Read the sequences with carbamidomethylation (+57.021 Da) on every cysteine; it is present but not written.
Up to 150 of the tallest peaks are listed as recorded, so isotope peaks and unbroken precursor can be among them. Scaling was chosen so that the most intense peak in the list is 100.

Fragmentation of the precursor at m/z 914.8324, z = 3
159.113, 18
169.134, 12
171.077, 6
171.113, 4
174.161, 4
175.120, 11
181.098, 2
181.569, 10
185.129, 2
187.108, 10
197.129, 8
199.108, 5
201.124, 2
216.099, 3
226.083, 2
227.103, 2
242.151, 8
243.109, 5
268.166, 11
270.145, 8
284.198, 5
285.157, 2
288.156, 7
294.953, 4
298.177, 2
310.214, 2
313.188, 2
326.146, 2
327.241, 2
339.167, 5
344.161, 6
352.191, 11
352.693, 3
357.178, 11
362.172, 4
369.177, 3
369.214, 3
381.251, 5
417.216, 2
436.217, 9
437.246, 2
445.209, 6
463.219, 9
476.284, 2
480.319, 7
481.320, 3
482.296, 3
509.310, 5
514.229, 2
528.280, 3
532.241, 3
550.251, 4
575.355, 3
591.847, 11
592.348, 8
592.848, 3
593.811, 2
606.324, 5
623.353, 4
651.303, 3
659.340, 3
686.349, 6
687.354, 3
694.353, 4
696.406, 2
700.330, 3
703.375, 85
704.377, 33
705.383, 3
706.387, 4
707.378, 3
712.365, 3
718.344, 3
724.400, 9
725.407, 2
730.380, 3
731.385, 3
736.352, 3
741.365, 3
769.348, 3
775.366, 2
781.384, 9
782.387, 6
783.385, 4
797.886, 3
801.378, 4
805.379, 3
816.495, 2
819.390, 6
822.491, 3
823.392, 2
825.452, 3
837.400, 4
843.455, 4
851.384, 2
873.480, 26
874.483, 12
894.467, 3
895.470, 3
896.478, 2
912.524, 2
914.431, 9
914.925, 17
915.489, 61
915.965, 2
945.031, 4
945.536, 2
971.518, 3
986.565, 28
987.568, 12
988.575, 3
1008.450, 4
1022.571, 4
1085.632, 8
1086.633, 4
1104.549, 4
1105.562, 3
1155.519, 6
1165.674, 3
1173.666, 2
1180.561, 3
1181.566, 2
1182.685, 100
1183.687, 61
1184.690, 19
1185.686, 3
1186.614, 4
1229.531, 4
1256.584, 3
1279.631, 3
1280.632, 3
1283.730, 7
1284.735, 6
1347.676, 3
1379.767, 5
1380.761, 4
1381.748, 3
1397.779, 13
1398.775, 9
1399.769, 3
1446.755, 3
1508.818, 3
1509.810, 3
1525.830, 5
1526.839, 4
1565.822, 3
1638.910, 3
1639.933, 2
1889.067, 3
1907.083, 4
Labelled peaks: 159.113: a2, 169.134: internal PV-CO, 171.113: internal VA, 175.120: y1, 181.098: internal PT-H2O, 185.129: internal AL, 187.108: b2, 197.129: internal PV, 199.108: internal PT, 201.124: internal VT, 216.099: internal NT, 242.151: internal LQ, 243.109: internal QN, 268.166: internal K[Acetyl]P, 270.145: b3-H2O, 284.198: internal LK[Acetyl], 288.156: b3, 298.177: internal TPV, 310.214: internal PVL, 313.188: internal ALQ, 344.161: internal PTY-H2O, 352.191: y6^2, 352.693: y6^2 M+1, 357.178: b4-H2O, 362.172: internal PTY, 369.214: internal TPVA, 381.251: internal LK[Acetyl]P, 436.217: y4, 437.246: y7^2, 463.219: internal PTYT, 480.319: internal PVLK[Acetyl], 481.320: internal PVLK[Acetyl] M+1, 509.310: internal PVALQ, 591.847: y10^2, 592.348: y10^2 M+1, 592.848: y10^2 M+2, 606.324: y5, 623.353: internal PVALQN, 659.340: internal PTYTPV, 686.349: y6-NH3, 687.354: y6-NH3 M+1, 703.375: y6, 704.377: y6 M+1, 705.383: y6 M+2, 718.344: b7-H2O, 736.352: b7, 819.390: b8-H2O, 837.400: b8, 873.480: y7, 874.483: y7 M+1, 945.031: y17-NH3^2, 945.536: y17-NH3^2 M+1, 986.565: y8, 987.568: y8 M+1, 988.575: y8 M+2, 1085.632: y9, 1086.633: y9 M+1, 1104.549: b11, 1105.562: b11 M+1, 1182.685: y10, 1183.687: y10 M+1, 1184.690: y10 M+2, 1185.686: y10 M+3, 1283.730: y11, 1284.735: y11 M+1, 1379.767: y12-H2O, 1380.761: y12-H2O M+1, 1397.779: y12, 1398.775: y12 M+1, 1399.769: y12 M+2, 1508.818: y13-NH3, 1509.810: y13-NH3 M+1, 1525.830: y13, 1526.839: y13 M+1, 1638.910: y14, 1889.067: y17-NH3
Candidate: SVTSPTYTPVALQNTPVLK[Acetyl]PK[Acetyl]SSSR
Assignment confidence: 0.90
Chemical formula: C121H200N32O40
Theoretical neutral mass: 2741.4600 Da
Precursor error: +5.6 ppm
Share of listed intensity explained: 69%
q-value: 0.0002
Source protein: Protein ECM25 (ECM25, P32525)
Protein positions: 408-432
Observed mass: 2741.475 Da
Order taken from the database: S1-V2, S4-Y7, P9-A11

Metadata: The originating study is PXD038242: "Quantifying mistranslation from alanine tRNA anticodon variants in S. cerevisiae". This one is from Saccharomyces cerevisiae. The sample: material: cells; medium: medium lacking leucine and uracil. For digestion, trypsin was used. The spectra come from Orbitrap Eclipse, and fragmentation was by HCD.